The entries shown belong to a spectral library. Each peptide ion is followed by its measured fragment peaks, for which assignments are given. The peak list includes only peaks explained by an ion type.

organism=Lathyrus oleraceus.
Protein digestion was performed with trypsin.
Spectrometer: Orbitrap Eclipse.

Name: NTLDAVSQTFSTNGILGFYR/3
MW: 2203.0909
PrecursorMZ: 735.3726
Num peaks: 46
120.081 390 Imm-F
136.076 38 Imm-Y
175.119 104 y1
188.103 195 a2
198.087 113 b2-H2O
216.098 408 b2
229.119 43 internal-LD
285.156 52 internal-NGI
286.141 40 internal-DAV
299.136 98 internal-SQT-H2O
300.156 65 internal-LDA
311.172 104 b3-H2O
317.146 67 internal-SQT
321.156 73 y2-NH3
329.183 59 b3
338.183 120 y2
426.199 55 b4-H2O
427.183 40 b4-NH3
444.211 101 b4
485.252 104 y3
487.252 44 a5
497.236 114 b5-H2O
498.224 72 b5-NH3
515.247 192 b5
542.273 741 y4
586.321 67 a6
596.305 165 b6-H2O
597.294 107 b6-NH3
614.315 175 b6
638.330 41 y5-NH3
655.357 999 y5
768.441 138 y6
825.463 493 y7
829.404 39 b8
912.443 96 b9-H2O
930.451 81 b9
939.506 395 y8
1023.528 84 y9-NH3
1040.550 269 y9
1110.564 165 y10-NH3
1127.584 581 y10
1257.629 63 y11-NH3
1274.651 185 y11
1358.666 45 y12-NH3
1375.699 102 y12
1436.663 51 b14
Probability: 0.99

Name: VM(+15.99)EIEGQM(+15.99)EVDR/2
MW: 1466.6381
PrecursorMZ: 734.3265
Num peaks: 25
175.119 532 y1
183.113 343 b2-CH4SO
247.111 999 b2
290.148 156 y2
312.157 255 b3-CH4SO
376.154 951 b3
389.214 127 y3
390.170 195 internal-M(+15.99)EI
425.242 89 b4-CH4SO
461.242 225 a4
489.242 138 b4
518.258 103 y4
665.295 167 y5
676.285 83 y11-NH3^2+
786.377 475 y7-CH4SO
793.351 117 y6
850.374 629 y7
915.416 575 y8-CH4SO
962.398 176 y8-NH3
979.416 461 y8
1028.504 177 y9-CH4SO
1092.499 182 y9
1157.550 147 y10-CH4SO
1204.527 179 y10-NH3
1221.541 185 y10
Probability: 0.99